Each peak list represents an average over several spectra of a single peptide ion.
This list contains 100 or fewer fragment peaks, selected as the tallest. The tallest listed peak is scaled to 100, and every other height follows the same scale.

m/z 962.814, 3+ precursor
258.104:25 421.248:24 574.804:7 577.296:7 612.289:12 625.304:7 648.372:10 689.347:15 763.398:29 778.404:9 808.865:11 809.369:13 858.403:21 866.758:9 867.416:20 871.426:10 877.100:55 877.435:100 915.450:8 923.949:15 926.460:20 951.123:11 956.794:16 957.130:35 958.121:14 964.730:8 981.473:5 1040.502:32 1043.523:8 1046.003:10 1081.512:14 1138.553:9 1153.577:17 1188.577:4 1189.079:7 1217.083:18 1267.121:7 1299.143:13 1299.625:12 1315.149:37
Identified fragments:
258.104,b2
421.248,y3
577.296,y9(2+)
612.289,b6
648.372,y5
763.398,y6
778.404,b8-H2O
808.865,b16-H2O(2+)
809.369,b16-NH3(2+)
858.403,b17-H2O(2+)
867.416,b17(2+)
877.100,y24(3+)
877.435,y24(3+) 13C
923.949,b18(2+)
926.460,y7
956.794,parent-H2O(3+)
957.130,parent-NH3(3+)
1040.502,y8
1046.003,y18(2+)
1153.577,y9
1188.577,y21(2+)
1189.079,y21(2+) 13C
1217.083,y22(2+)
1315.149,y24(2+)
Peptide call: EQPVGTIAAVDHASEEVLNYDQVFVR
Match probability: 0.90
Backbone bonds with an ion: 11 of 25
Order taken from the database: E1-Q2, P3-V4, I7-A8, A9-V17, Q22-V23, F24-R26

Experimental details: The sample comes from Zea mays. How were the ions fragmented? By CID.